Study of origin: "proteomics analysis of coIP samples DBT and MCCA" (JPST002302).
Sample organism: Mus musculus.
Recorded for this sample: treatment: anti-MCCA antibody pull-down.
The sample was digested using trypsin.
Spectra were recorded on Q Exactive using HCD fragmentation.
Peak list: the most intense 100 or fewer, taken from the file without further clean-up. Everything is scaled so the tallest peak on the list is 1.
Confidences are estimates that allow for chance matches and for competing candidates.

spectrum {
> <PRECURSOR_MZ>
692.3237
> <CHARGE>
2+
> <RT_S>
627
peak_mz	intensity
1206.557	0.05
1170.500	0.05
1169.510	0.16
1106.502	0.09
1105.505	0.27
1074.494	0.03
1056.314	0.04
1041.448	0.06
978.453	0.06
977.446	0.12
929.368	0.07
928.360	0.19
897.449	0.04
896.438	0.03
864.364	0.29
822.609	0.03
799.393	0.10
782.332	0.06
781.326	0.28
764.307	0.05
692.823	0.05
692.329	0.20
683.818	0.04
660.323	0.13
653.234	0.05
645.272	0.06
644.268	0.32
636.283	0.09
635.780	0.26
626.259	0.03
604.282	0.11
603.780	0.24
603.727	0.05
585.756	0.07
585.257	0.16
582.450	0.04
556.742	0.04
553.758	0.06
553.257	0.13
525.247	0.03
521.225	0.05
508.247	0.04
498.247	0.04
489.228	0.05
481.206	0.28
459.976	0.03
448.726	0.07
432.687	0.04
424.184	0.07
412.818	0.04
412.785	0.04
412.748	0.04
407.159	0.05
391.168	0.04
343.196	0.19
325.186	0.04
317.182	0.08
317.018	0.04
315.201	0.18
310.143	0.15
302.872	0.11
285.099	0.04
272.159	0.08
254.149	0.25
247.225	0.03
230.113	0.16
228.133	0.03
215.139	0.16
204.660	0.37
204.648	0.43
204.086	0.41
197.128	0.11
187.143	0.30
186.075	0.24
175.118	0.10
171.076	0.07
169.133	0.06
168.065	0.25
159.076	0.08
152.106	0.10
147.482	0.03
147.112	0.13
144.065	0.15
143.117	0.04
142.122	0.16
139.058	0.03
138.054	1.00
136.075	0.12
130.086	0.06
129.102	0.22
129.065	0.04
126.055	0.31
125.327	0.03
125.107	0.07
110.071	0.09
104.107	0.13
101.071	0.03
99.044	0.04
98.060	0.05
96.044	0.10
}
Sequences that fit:
1) LTGAIM[Oxidation]HYGNM[Dioxidation]K, probability 90%
Molecular formula: C58H94N16O19S2 | Theoretical neutral mass: 1382.6323 Da | Precursor mass error: +0.4 ppm | Bonds covered: 11 of 11 | Source protein: Myosin-6 (Myh6, Q02566) | Order taken from the database: none
Peak labels:
644.268,y5
187.143,a2
864.364,y7-CH4SO
781.326,y6
481.206,y4
1105.505,y10-CH4SO
635.780,y11²⁺
254.149,b3-H2O
603.780,y11-CH4SO²⁺
129.102,y1-H2O
343.196,b4
928.360,y7
315.201,a4
1169.510,y10
230.113,TGA internal
215.139,b2
585.257,y10²⁺
310.143,y2
660.323,p-CH4SO²⁺
553.257,y10-CH4SO²⁺
147.112,y1
136.075,Imm-Y
977.446,y8-CH4SO
604.282,y11-CH4SO²⁺ M+1
197.128,b2-H2O
110.071,Imm-H
1106.502,y10-CH4SO M+1
636.283,y11²⁺ M+1
272.159,b3
929.368,y7 M+1
585.756,y10²⁺ M+1
424.184,y3
645.272,y5 M+1
130.086,y1-NH3
978.453,y8-CH4SO M+1
1041.448,y8
782.332,y6 M+1
553.758,y10-CH4SO²⁺ M+1
521.225,y8²⁺
407.159,y3-NH3
1206.557,y11-CH4SO
764.307,y6-NH3
489.228,y8-CH4SO²⁺
325.186,b4-H2O
391.168,y6²⁺
556.742,y9²⁺
1074.494,b10